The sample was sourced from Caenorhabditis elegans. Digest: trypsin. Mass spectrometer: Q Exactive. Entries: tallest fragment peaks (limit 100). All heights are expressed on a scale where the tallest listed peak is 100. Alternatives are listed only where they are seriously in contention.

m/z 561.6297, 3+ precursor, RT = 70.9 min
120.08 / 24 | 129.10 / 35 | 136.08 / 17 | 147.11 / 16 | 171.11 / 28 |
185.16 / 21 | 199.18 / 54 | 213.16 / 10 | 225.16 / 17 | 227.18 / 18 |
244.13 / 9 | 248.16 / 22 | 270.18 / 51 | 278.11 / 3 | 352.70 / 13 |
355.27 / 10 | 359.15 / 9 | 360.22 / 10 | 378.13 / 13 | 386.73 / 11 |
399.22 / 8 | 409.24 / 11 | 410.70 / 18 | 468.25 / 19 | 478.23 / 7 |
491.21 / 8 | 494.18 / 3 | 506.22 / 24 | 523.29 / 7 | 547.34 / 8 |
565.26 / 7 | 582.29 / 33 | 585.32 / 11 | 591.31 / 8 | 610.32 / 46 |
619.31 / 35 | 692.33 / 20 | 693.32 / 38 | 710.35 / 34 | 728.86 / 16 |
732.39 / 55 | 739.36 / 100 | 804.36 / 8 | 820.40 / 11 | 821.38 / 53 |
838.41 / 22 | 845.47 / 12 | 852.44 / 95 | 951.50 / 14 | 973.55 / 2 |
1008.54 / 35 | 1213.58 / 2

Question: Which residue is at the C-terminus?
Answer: Lysine, written K.

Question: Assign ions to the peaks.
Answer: 147.11: y1 +K, 248.16: y2 +T, 468.25: y4 +GY, 582.29: y5 +N, 710.35: y6 +Q, 838.41: y7 +Q, 951.50: y8 +L, 1213.58: y10 +DF, 728.86: y12^2 +KD, 227.18: b2 +II, 355.27: b3 +K, 585.32: b5 +DD, 732.39: b6 +F, 845.47: b7 +L, 129.10: y1-H2O, 565.26: y5-NH3, 692.33: y6-H2O, 693.32: y6-NH3, 820.40: y7-H2O, 821.38: y7-NH3, 410.70: y7-H2O^2, 199.18: a2, 244.13: internal KD, 359.15: internal KDD, 378.13: internal DDF, 491.21: internal DDFL, 506.22: internal KDDF, 120.08: F immonium, 136.08: Y immonium

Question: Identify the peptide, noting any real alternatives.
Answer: IIKDDFLQQNGYTK [0.99]
Looks chimeric with: LGVIESYNVK [z=2] - 171.11: b2, 270.18: b3, 360.22: y3, 523.29: y4, 610.32: y5, 739.36: y6, 852.44: y7, 1008.54: y9